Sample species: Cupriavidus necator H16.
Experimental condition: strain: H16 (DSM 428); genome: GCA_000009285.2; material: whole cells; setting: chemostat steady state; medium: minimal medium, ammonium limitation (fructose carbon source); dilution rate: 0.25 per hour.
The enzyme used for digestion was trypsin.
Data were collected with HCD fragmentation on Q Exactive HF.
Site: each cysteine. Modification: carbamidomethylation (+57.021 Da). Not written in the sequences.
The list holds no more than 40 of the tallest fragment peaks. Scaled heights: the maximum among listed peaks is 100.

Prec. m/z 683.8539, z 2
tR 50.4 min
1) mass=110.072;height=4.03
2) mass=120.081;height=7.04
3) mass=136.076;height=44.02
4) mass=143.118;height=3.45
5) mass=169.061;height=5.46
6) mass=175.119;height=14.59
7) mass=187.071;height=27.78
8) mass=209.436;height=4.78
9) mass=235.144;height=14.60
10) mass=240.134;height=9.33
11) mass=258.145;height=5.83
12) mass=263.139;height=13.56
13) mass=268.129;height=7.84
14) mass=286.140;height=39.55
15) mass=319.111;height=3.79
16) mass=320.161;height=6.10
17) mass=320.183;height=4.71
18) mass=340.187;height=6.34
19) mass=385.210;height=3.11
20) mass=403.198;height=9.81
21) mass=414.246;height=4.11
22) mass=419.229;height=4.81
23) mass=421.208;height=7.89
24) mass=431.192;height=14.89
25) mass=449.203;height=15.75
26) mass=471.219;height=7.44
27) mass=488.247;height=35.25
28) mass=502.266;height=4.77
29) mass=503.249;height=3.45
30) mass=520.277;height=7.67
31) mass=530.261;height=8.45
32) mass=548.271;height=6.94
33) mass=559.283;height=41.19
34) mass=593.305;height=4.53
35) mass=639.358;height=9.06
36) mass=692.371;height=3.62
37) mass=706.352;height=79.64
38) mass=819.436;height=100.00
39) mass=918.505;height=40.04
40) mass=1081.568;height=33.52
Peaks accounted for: 175.119 y1 +R, 488.247 y4 +PSE, 559.283 y5 +A, 706.352 y6 +F, 819.436 y7 +L, 918.505 y8 +V, 1081.568 y9 +Y, 187.071 b2 +EG, 286.140 b3 +V, 449.203 b4 +Y, 548.271 b5 +V, 471.219 y4-NH3, 169.061 b2-H2O, 268.129 b3-H2O, 431.192 b4-H2O, 530.261 b5-H2O, 258.145 a3, 421.208 a4, 520.277 a5, 235.144 int. VY-CO, 263.139 int. VY, 320.161 int. GVY, 403.198 int. FAPS, 419.229 int. GVYV, 120.081 imm(F), 136.076 imm(Y)
Candidates: {"EGVYVLFAPSER": "confident"}
Mods: none
Calculated monoisotopic mass: 1365.6929 Da
Precursor error: +0.3 ppm
Share of listed intensity explained: 90%
Bond coverage: 8 of 11
Protein: Pantothenate synthetase (panC, Q0K7I6)
Residues: 81-92
Order not fixed by the main ion series: E1-G2, P9-E11